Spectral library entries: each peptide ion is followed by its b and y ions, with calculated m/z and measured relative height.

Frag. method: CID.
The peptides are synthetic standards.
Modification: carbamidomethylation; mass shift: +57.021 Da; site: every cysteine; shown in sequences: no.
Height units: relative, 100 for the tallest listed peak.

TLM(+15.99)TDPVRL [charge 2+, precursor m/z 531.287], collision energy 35
215.139 17 b2
242.666 1 y4++
288.203 10 y2
300.179 1 y5++
350.703 1 y6++
362.174 9 b3
387.271 2 y3
424.221 100 y7++
463.222 5 b4
465.739 46 b8++
480.763 8 y8++
484.324 66 y4
578.249 31 b5
599.351 16 y5
675.302 1 b6
700.399 52 y6
774.370 6 b7
847.434 76 y7
930.471 1 b8
960.518 1 y8

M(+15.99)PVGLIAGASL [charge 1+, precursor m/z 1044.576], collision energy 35
344.164 3 b3
347.193 1 y4
401.185 2 b4
418.230 3 y5
514.269 11 b5
531.314 4 y6
627.353 34 b6
644.398 1 y7
698.391 35 b7
701.419 12 y8
755.412 19 b8
800.488 9 y9
826.449 100 b9
897.540 2 y10
913.481 43 b10

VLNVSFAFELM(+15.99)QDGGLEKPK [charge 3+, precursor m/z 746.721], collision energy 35
213.160 1 b2
244.166 1 y2
251.155 1 y4++
327.203 4 b3
336.208 1 y6++
364.719 1 y7++
372.261 1 y3
422.232 1 y8++
426.271 3 b4
486.261 1 y9++
501.303 2 y4
513.303 2 b5
559.779 1 y10++
614.387 1 y5
616.321 5 y11++
660.372 2 b6
671.409 1 y6
680.842 3 y12++
728.430 7 y7
731.409 5 b7
754.377 1 y13++
789.895 8 y14++
843.457 1 y8
863.429 17 y15++
878.477 1 b8
906.945 59 y16++
956.480 17 y17++
997.998 1 b18++
1007.520 2 b9
1013.501 100 y18++
1046.525 1 b19++
1118.551 1 y10
1120.604 1 b10
1231.635 1 y11
1267.639 1 b11
1360.678 1 y12
1510.725 1 b13

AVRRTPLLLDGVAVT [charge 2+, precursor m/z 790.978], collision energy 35
290.171 1 y3
327.214 1 b3
389.239 1 y4
397.753 1 b7++
446.261 1 y5
454.295 1 b8++
483.315 1 b4
510.837 2 b9++
561.288 1 y6
568.351 100 b10++
584.363 1 b5
596.862 1 b11++
627.874 1 y12++
646.396 2 b12++
674.372 1 y7
681.914 5 b13++
705.925 1 y13++
731.449 8 b14++
755.459 1 y14++
794.500 1 b7
900.540 1 y9
907.584 1 b8
997.593 1 y10
1020.668 1 b9
1098.641 1 y11
1135.695 1 b10
1192.716 1 b11
1254.742 1 y12
1291.784 1 b12
1362.822 1 b13
1410.843 1 y13
1461.890 1 b14

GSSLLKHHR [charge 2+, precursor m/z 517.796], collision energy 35
175.119 24 y1
232.093 2 b3
289.169 6 y4++
293.682 2 b6++
312.178 21 y2
345.177 10 b4
362.211 4 b7++
402.254 27 y6++
449.237 60 y3
458.261 15 b5
489.286 100 y8++
577.332 29 y4
586.356 11 b6
690.416 19 y5
723.415 3 b7
803.500 5 y6
860.474 24 b8
890.532 2 y7

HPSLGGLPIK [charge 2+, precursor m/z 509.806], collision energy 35
147.113 1 y1
235.119 70 b2
260.197 1 y2
264.181 1 y5++
275.143 1 b6++
322.151 1 b3
331.685 1 b7++
357.250 10 y3
380.211 3 b8++
392.750 1 y8++
435.235 1 b4
436.753 1 b9++
441.276 100 y9++
470.334 1 y4
492.257 4 b5
527.355 1 y5
549.278 1 b6
584.377 6 y6
662.362 10 b7
697.461 11 y7
759.415 1 b8
784.493 76 y8
872.499 7 b9
881.545 44 y9

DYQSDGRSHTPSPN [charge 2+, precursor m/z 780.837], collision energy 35
230.114 24 y2
279.098 3 b2
317.146 7 y3
370.172 1 y7++
407.156 5 b3
414.198 42 y4
448.223 1 y8++
455.188 1 b8++
476.733 3 y9++
494.188 3 b4
515.246 23 y5
523.718 2 b9++
534.247 1 y10++
574.242 13 b10++
577.763 4 y11++
609.215 9 b5
622.768 3 b11++
641.792 9 y12++
652.305 5 y6
666.237 34 b6
666.284 34 b12++
714.811 51 b13++
723.324 66 y13++
739.337 7 y7
822.338 14 b7
895.438 2 y8
909.370 10 b8
952.460 34 y9
1046.429 53 b9
1067.486 7 y10
1147.476 100 b10
1154.518 17 y11
1244.529 1 b11
1282.577 1 y12
1331.561 16 b12

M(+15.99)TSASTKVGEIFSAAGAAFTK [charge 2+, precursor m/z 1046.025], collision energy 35
336.122 1 b3
395.229 8 y3
407.159 2 b4
466.266 10 y4
494.192 3 b5
537.303 4 y5
542.295 2 y11++
561.279 1 b11++
594.325 15 y6
595.239 5 b6
606.817 1 y12++
634.813 2 b12++
635.327 1 y13++
665.362 12 y7
678.329 2 b13++
684.862 1 y14++
723.334 8 b7
736.399 11 y8
748.909 4 y15++
749.366 4 b15++
777.877 3 b16++
799.433 6 y16++
813.396 3 b17++
822.403 23 b8
823.431 24 y9
842.949 7 y17++
848.914 2 b18++
878.467 7 y18++
879.424 5 b9
921.983 15 y19++
922.448 15 b19++
970.499 38 y10
972.507 12 y20++
972.972 12 b20++
1008.467 11 b10
1083.583 21 y11
1121.551 18 b11
1212.626 11 y12
1268.619 9 b12
1269.647 100 y13
1355.651 6 b13
1368.716 59 y14
1426.688 6 b14
1496.811 17 y15
1497.725 17 b15
1554.747 4 b16
1597.858 10 y16
1625.784 7 b17
1684.891 9 y17
1696.821 8 b18
1755.928 3 y18
1842.960 2 y19
1843.890 4 b19
1944.007 1 y20
1944.937 2 b20

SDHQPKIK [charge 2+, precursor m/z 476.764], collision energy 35
147.113 3 y1
203.066 1 b2
234.596 1 b4++
243.176 1 y4++
260.197 7 y2
283.122 1 b5++
307.205 1 y5++
340.125 10 b3
347.169 1 b6++
375.735 77 y6++
388.292 2 y3
403.711 6 b7++
433.248 5 y7++
468.184 100 b4
485.345 26 y4
565.237 1 b5
613.403 11 y5
693.331 5 b6
750.462 3 y6
806.416 13 b7
865.489 1 y7

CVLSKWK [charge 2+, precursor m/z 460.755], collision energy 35
147.113 5 y1
260.106 37 b2
331.205 2 y5++
333.192 13 y2
373.190 13 b3
380.739 2 y6++
387.702 1 b6++
461.287 1 y3
548.319 31 y4
588.317 4 b5
661.403 100 y5
760.472 2 y6
774.397 11 b6

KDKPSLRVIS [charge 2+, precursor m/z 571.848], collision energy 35
219.134 2 y2
244.129 9 b2
294.197 1 y5++
318.202 3 y3
335.200 1 b6++
372.224 10 b3
386.240 4 y7++
413.251 4 b7++
450.287 22 y8++
462.785 13 b8++
469.277 8 b4
474.303 7 y4
507.801 18 y9++
519.327 100 b9++
556.309 9 b5
587.388 6 y5
669.393 4 b6
674.420 7 y6
771.472 65 y7
825.494 4 b7
899.567 17 y8
924.562 9 b8
1014.594 13 y9
1037.647 1 b9

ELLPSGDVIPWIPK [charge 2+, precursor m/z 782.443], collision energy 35
243.134 4 b2
244.166 6 y2
356.218 5 b3
357.250 5 y3
453.271 1 b4
484.284 1 y8++
512.795 1 y9++
540.303 1 b5
543.329 1 y4
556.311 1 y10++
597.324 1 b6
604.837 100 y11++
640.382 44 y5
661.379 26 y12++
712.351 1 b7
717.921 1 y13++
753.466 19 y6
811.420 3 b8
852.534 4 y7
924.504 21 b9
967.561 3 y8
1021.556 1 b10
1024.583 4 y9
1111.615 3 y10
1207.636 3 b11
1208.667 54 y11
1320.720 16 b12
1321.751 7 y12
1417.773 1 b13
1434.836 1 y13

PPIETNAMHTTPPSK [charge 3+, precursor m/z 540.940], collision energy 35
166.102 1 y3++
195.113 3 b2
214.629 1 y4++
234.145 3 y2
308.197 2 b3
331.198 6 y3
384.206 21 y7++
428.250 21 y4
437.239 4 b4
449.726 4 y8++
485.245 4 y9++
496.237 34 b9++
529.298 100 y5
546.761 2 b10++
592.790 5 y11++
597.285 13 b11++
630.346 30 y6
645.811 3 b12++
652.330 7 b6
657.311 7 y12++
694.337 2 b13++
713.853 15 y13++
723.367 18 b7
737.853 12 b14++
762.380 49 y14++
767.405 20 y7
854.408 27 b8
898.445 1 y8
969.482 1 y9
991.467 1 b9
1083.525 1 y10
1092.514 1 b10
1184.573 1 y11
1193.562 6 b11
1313.615 1 y12

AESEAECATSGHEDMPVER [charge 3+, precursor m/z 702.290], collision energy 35
201.087 1 b2
288.119 3 b3
304.162 1 y2
316.165 1 y5++
403.230 1 y3
417.162 2 b4
438.200 1 y7++
488.199 3 b5
500.283 4 y4
506.729 2 y8++
535.240 3 y9++
578.756 8 y10++
615.738 3 b12++
617.241 4 b6
631.323 4 y5
664.799 8 y12++
680.260 7 b13++
737.773 2 b14++
744.814 14 y13++
746.350 5 y6
777.272 1 b7
803.293 1 b15++
809.335 26 y14++
844.854 38 y15++
848.309 2 b8
875.393 2 y7
901.354 1 b17++
909.375 11 y16++
949.357 1 b9
952.891 100 y17++
1012.452 1 y8
1017.412 1 y18++
1036.389 2 b10
1069.473 1 y9
1093.410 1 b11
1156.505 1 y10
1230.469 1 b12
1257.553 1 y11